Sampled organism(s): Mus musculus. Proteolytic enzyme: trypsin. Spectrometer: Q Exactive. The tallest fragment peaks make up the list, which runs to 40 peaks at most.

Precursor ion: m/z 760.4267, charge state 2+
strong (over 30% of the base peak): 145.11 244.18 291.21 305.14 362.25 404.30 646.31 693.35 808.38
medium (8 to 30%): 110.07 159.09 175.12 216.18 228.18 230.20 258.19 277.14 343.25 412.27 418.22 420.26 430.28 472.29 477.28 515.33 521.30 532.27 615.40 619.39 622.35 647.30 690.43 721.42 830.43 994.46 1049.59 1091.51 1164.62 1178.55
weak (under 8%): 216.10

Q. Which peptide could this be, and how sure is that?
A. [+144.1021]-C[+57.0215]LNNLAASQLK[+144.1021]
Est. probability: 0.99
Runners-up: none in contention

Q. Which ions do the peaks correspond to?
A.
145.11 cleaved tag
277.14 a1
291.21 y1
305.14 b1
404.30 y2
418.22 b2
515.33 y3-NH3
532.27 b3
619.39 y4
646.31 b4
690.43 y5
830.43 b6

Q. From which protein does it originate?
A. Peptidyl-prolyl cis-trans isomerase FKBP8 (Fkbp8, O35465), residues 264 to 274.